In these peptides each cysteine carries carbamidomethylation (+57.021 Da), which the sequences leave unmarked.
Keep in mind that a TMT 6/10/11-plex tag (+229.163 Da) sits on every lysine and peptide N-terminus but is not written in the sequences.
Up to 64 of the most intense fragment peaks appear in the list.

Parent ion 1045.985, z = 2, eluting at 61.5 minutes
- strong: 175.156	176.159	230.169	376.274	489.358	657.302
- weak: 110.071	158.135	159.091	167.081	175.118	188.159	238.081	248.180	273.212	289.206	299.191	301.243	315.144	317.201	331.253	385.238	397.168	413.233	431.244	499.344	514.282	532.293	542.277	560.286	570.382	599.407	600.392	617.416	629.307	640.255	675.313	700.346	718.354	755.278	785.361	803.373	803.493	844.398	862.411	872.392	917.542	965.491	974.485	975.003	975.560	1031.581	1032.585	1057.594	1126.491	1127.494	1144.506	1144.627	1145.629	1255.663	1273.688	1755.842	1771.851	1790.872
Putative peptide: S(ph)NEDQSM(ox)GNWQIK (55%); alternatively SNEDQS(ph)M(ox)GNWQIK (45%)
Positional isomers that this scan does not fully resolve.
From protein: Prelamin-A/C (LMNA, P02545); Location: 458-470; Species: Homo sapiens
Peak assignments for the first candidate:
mz,ion
376.274,y1
489.358,y2
617.416,y3
803.493,y4
917.542,y5
397.168,b1
640.255,b3
755.278,b4
599.407,y3-H2O
600.392,y3-NH3
1057.594,y7-CH4SO
1144.627,y8-CH4SO
413.233,b2-H3PO4
542.277,b3-H3PO4
657.302,b4-H3PO4
785.361,b5-H3PO4
872.392,b6-H3PO4
159.091,imm. W
230.169,whole tag
1145.629,y8-CH4SO iso1

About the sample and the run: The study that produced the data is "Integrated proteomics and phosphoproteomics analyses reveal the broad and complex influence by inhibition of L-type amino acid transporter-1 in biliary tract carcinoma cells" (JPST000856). Sample from Homo sapiens. Experimental condition: strain: KKU-100; material: biliary tract cancer cells; extract: IMAC phosphopeptide enrichment. The peptides come from proteins digested with trypsin. MS used: Q Exactive.